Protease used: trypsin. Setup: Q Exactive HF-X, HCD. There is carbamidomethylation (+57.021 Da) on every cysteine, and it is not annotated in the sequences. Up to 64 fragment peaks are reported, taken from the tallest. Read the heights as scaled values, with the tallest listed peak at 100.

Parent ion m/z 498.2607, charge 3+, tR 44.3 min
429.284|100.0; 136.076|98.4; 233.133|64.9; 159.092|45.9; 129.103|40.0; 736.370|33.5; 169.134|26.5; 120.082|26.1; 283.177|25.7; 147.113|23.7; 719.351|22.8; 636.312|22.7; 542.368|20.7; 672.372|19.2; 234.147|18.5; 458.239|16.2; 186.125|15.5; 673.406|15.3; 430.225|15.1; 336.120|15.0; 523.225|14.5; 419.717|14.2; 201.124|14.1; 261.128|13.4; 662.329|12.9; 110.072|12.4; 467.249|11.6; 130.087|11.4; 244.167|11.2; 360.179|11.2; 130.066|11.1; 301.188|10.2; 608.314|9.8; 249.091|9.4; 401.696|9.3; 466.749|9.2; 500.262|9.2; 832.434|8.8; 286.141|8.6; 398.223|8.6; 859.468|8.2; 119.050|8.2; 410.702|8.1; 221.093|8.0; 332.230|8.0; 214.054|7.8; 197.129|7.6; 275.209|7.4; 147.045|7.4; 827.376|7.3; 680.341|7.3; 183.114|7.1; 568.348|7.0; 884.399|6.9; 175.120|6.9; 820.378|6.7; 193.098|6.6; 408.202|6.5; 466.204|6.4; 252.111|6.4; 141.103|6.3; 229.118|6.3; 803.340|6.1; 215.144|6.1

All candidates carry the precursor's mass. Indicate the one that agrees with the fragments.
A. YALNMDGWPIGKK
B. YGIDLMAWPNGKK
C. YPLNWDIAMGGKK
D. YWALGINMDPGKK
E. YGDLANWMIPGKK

Which one? E, YGDLANWMIPGKK.

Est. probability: 0.99
Labelled peaks:
ion	m/z
y4	429.28
immonium Y	136.08
immonium W	159.09
y1-H2O	129.10
PGK internal	283.18
y1	147.11
y5	542.37
y6	673.41
b3	336.12
y1-NH3	130.09
GDL internal	286.14
b2	221.09
y3	332.23
y2	275.21
a2	193.10
b7-NH3	803.34
y4++	215.14